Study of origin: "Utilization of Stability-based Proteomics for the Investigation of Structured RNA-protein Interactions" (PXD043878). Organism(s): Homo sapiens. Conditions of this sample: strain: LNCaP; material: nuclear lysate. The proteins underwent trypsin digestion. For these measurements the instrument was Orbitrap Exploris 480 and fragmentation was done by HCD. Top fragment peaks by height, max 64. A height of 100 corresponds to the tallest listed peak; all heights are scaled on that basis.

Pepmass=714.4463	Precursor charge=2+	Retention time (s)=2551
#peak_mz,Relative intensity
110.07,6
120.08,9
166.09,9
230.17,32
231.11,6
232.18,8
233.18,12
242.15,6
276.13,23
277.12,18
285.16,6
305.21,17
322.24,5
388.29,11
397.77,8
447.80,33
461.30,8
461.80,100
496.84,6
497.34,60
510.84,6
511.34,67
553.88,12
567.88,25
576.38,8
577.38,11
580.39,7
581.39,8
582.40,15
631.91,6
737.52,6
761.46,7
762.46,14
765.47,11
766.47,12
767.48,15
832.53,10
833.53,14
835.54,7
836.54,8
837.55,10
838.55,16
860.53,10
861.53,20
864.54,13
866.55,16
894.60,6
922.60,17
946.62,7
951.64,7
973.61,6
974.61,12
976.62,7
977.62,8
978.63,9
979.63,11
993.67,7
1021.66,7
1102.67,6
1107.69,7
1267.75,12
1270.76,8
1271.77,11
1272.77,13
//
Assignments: y1 +F at 166.09, b1 +[TMTpro]-K[TMTpro] at 737.52, b3 +GQ at 922.60, b4 +V at 1021.66, b4^2 at 511.34, b5^2 +I at 567.88, b6^2 +Q at 631.91, y2-H2O at 276.13, y2-NH3 at 277.12, a3 at 894.60, a4 at 993.67, imm(F) at 120.08, intact tag at 305.21
Candidates, best first:
- [TMTpro]-K[TMTpro]GQVIQF (prob. 98%)
Modified residues: a TMTpro tag on the N-terminus and a TMTpro tag on K1
Mass error: -0.9 ppm
Share of listed intensity explained: 24%
Backbone bonds with an ion: 5 of 6
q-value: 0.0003
Stretches of unproven order: G2-Q3